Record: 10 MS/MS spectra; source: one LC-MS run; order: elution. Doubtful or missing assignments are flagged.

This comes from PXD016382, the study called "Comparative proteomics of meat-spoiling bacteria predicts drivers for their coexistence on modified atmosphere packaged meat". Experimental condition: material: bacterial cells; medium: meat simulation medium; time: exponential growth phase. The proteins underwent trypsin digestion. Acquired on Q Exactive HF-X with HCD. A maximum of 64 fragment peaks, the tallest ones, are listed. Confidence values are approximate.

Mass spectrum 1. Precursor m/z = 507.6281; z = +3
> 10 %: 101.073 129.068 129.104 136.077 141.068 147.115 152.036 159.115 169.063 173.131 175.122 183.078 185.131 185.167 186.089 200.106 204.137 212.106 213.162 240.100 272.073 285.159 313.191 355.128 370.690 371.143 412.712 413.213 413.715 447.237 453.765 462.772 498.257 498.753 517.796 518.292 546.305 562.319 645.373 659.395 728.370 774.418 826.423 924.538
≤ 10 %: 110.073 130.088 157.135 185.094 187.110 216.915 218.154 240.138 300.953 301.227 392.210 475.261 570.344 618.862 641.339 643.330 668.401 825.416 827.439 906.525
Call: GQVLAQPGSIKTH(+57.02)K [30%] / GQVLAQPGSIK(+57.02)THK [10%]
Observed mass: 1519.862 Da
Labelled peaks, assuming the first: 147.12 y1+, 570.34 y4+, 924.54 y8+, 462.77 y8++, 562.32 y10++, 618.86 y11++, 668.40 y12++, 186.09 b2+, 285.16 b3+, 129.10 y1-H2O+, 130.09 y1-NH3+, 906.53 y8-H2O+, 453.77 y8-H2O++, 517.80 y9-H2O++, 518.29 y9-NH3++, 659.40 y12-H2O++, 169.06 b2-NH3+, 157.14 internal-LA-CO, 185.13 internal-LA, 185.17 internal-VL-CO, 200.11 internal-AQ, 213.16 internal-VL, 313.19 internal-LAQ, 101.07 immonium Q, 110.07 immonium H

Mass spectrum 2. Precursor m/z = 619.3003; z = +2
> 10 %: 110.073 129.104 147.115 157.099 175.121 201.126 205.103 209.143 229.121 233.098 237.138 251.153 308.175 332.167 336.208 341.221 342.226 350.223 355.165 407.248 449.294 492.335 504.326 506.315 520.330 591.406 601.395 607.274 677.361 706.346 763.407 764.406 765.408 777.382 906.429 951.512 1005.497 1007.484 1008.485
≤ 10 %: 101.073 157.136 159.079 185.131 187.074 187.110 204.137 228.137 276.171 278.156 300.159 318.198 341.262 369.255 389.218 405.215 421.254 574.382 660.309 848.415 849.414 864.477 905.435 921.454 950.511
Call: TMVEAVSDETR [99%]
Chemical formula: C49H84N14O21S
Intensity explained: 26%
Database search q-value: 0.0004
Protein: Universal stress protein (KII88_08655, A0AB35G1F1)
Observed mass: 1236.586 Da
Residues whose order the peaks leave open: T1-M2, S7-D8
Labelled peaks: 175.12 y1+, 276.17 y2+, 405.22 y3+, 607.27 y5+, 706.35 y6+, 777.38 y7+, 906.43 y8+, 1005.50 y9+, 233.10 b2+, 332.17 b3+, 205.10 a2+, 300.16 internal-VEA

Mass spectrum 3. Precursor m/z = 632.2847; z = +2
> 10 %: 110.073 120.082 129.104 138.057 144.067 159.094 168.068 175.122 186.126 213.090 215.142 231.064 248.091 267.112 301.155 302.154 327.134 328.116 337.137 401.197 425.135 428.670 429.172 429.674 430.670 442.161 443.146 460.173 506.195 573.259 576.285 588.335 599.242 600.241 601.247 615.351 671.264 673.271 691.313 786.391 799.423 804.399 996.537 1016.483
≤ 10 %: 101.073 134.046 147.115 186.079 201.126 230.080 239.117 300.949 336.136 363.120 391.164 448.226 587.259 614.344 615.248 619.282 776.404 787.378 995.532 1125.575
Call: GKDFQDLPDND [99%]
Chemical formula: C53H78N14O22
Intensity explained: 44%
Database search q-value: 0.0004
Observed mass: 1262.555 Da
Residues whose order the peaks leave open: G1-K2
Labelled peaks: 134.05 y1+, 248.09 y2+, 363.12 y3+, 460.17 y4+, 573.26 y5+, 186.13 b2+, 301.16 b3+, 448.23 b4+, 576.29 b5+, 691.31 b6+, 804.40 b7+, 1016.48 b9+, 230.08 y2-H2O+, 231.06 y2-NH3+, 442.16 y4-H2O+, 443.15 y4-NH3+, 671.26 y6-NH3+, 786.39 b7-H2O+, 787.38 b7-NH3+, 776.40 a7+, 327.13 internal-PDN, 391.16 internal-DFQ, 506.20 internal-DFQD, 101.07 immonium Q, 120.08 immonium F

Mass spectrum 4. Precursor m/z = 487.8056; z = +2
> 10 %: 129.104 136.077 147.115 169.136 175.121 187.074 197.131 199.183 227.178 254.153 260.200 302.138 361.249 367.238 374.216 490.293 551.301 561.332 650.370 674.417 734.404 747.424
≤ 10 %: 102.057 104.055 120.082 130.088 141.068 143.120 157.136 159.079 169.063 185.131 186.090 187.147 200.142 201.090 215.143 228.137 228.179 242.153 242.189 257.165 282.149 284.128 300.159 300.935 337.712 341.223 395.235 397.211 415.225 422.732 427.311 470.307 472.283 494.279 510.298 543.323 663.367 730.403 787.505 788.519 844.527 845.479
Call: ILPVGGYVR selected as M+1 [99%]
Chemical formula: C46H76N12O11
Intensity explained: 55%
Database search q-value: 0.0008
Observed mass: 973.597 Da (M+1 peak)
Residues whose order the peaks leave open: G6-V8
Labelled peaks: 175.12 y1+, 494.28 y4+, 551.30 y5+, 650.37 y6+, 747.42 y7+, 374.22 y7++, 227.18 b2+, 257.17 y2-NH3+, 730.40 y7-NH3+, 199.18 a2+, 169.14 internal-PV-CO, 197.13 internal-PV, 254.15 internal-PVG, 367.24 internal-LPVG, 136.08 immonium Y

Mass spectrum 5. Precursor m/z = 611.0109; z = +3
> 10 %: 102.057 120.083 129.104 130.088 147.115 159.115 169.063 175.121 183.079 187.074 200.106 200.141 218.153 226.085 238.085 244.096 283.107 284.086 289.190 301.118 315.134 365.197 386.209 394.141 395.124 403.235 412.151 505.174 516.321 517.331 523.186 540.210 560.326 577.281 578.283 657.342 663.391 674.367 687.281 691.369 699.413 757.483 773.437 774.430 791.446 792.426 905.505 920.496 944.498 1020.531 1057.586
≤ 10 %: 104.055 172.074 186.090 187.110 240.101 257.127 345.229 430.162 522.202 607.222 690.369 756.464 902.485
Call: KALELGSMNIVNSQLGR selected as M+1 [99%]
Chemical formula: C77H136N24O25S
Intensity explained: 17%
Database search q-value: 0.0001
Observed mass: 1830.011 Da (M+1 peak)
Residues whose order the peaks leave open: K1-A2, L3-S7, M8-N9, S13-Q14, L15-G16
Labelled peaks: 175.12 y1+, 345.23 y3+, 560.33 y5+, 674.37 y6+, 773.44 y7+, 200.14 b2+, 699.41 b7+, 944.50 b9+, 1057.59 b10+, 657.34 y6-NH3+, 102.06 immonium E, 104.06 immonium M

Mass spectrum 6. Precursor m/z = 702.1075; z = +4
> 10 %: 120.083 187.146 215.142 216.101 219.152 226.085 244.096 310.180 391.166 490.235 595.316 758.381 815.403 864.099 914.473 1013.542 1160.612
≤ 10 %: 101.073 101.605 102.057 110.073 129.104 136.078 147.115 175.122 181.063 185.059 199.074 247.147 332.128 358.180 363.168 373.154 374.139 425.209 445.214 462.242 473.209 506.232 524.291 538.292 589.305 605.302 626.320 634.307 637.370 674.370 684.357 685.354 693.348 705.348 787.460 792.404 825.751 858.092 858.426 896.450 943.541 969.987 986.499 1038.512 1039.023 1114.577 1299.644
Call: TIDTGIQHGTVMALDHGAGYEITTFR selected as M+1 [90%]
Chemical formula: C122H190N34O40S
Intensity explained: 26%
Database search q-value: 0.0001
Protein: CCA-adding enzyme (cca, A0ABM9V190)
Observed mass: 2804.401 Da (M+1 peak)
Residues whose order the peaks leave open: T1-I2, T4-Q7, T10-D15, G17-A18, G19-E21, T23-F25
Labelled peaks: 175.12 y1+, 524.29 y4+, 637.37 y5+, 986.50 y8+, 1114.58 y10+, 626.32 y11++, 969.99 y18++, 1038.51 y19++, 825.75 y23+++, 864.10 y24+++, 215.14 b2+, 462.24 b9++, 310.18 y5-H2O++, 425.21 b8-NH3++, 187.15 a2+, 101.07 immonium Q, 102.06 immonium E, 110.07 immonium H, 120.08 immonium F, 136.08 immonium Y, 1039.02 y19++ 13C

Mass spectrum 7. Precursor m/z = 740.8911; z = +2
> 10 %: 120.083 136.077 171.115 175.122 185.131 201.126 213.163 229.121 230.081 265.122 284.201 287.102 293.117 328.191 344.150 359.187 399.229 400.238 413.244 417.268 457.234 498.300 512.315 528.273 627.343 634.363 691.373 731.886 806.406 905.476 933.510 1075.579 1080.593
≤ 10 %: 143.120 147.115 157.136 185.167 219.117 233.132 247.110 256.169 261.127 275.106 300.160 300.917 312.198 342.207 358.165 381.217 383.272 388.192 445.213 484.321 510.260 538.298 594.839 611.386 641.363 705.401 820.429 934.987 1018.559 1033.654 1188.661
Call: EYLGLVDKWW(+15.99)R [40%] / EYLGLVDKW(+15.99)WR [30%]
Observed mass: 1479.768 Da
Labelled peaks, assuming the first: 175.12 y1+, 691.37 y4+, 806.41 y5+, 905.48 y6+, 1018.56 y7+, 1075.58 y8+, 538.30 y8++, 1188.66 y9+, 594.84 y9++, 293.12 b2+, 359.19 y2-H2O+, 275.11 b2-H2O+, 388.19 b3-H2O+, 445.21 b4-H2O+, 265.12 a2+, 731.89 precursor-H2O++, 284.20 internal-LGL, 328.19 internal-LVD, 383.27 internal-LGLV, 136.08 immonium Y

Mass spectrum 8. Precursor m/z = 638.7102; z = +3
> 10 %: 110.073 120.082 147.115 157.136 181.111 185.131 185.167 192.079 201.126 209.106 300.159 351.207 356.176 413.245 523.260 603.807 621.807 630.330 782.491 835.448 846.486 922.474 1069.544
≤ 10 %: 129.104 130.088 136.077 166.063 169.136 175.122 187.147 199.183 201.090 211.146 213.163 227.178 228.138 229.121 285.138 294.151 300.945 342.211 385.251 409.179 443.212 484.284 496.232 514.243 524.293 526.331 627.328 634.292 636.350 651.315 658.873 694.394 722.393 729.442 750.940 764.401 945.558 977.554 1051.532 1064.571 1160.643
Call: IADLLAGVNTVPIKVDM(+15.99)K selected as M+1 [99%]
Chemical formula: C85H149N21O26S
Intensity explained: 26%
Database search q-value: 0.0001
Observed mass: 1913.109 Da (M+1 peak)
Residues whose order the peaks leave open: I1-A2, G7-V8, N9-T10, P12-I13, K14-V15
Labelled peaks: 147.12 y1+, 294.15 y2+, 409.18 y3+, 636.35 y5+, 846.49 y7+, 945.56 y8+, 1160.64 y10+, 658.87 y12++, 694.39 y13++, 750.94 y14++, 185.13 b2+, 300.16 b3+, 413.25 b4+, 526.33 b5+, 129.10 y1-H2O+, 130.09 y1-NH3+, 782.49 y7-CH4SO+, 157.14 a2+, 385.25 a4+, 228.14 internal-AGV

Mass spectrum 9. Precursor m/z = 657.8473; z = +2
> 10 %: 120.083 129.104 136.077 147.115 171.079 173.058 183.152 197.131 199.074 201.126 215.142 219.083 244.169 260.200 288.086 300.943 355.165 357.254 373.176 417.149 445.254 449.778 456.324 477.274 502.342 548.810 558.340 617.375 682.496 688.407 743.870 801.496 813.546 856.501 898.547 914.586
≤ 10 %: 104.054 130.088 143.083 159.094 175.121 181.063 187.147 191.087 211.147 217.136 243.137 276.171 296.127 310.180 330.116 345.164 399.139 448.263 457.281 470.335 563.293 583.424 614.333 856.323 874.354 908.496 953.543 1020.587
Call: SMTD(-18.01)PIADLLTR [45%] / SMT(-18.01)DPIADLLTR [45%]
Observed mass: 1313.680 Da
Labelled peaks, assuming the first: 175.12 y1+, 276.17 y2+, 502.34 y4+, 617.38 y5+, 688.41 y6+, 801.50 y7+, 898.55 y8+, 449.78 y8++, 548.81 y10++, 614.33 y11++, 219.08 b2+, 417.15 b4+, 399.14 b4-H2O+, 191.09 a2+, 296.13 internal-TD(-18.01)P, 330.12 internal-MTD(-18.01), 104.05 immonium M

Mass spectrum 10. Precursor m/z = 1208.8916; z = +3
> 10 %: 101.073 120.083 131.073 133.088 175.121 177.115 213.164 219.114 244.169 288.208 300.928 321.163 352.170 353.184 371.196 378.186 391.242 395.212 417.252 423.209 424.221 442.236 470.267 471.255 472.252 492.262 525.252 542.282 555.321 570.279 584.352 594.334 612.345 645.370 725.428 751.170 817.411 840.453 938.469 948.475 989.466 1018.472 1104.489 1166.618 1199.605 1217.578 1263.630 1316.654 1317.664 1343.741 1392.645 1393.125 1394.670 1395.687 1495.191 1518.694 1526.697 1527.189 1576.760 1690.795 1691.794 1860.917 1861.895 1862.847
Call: FGFFAPTAGQEASQMASSYAFKDEDWLM(+15.99)PGYR selected as M+3 [35%] / FGFFAPTAGQEASQMASSYAFKDEDW(+15.99)LMPGYR selected as M+3 [5%] / FGFFAPTAGQEASQM(+15.99)ASSYAFKDEDWLMPGYR selected as M+3 [5%]
Observed mass: 3623.653 Da (M+3 peak)
Labelled peaks, assuming the first: 175.12 y1+, 395.21 y3+, 492.26 y4+, 938.47 y7+, 1526.70 y27++, 352.17 b3+, 570.28 b5+, 321.16 y2-NH3+, 378.19 y3-NH3+, 542.28 a5+, 101.07 immonium Q, 120.08 immonium F, 1527.19 y27++ 13C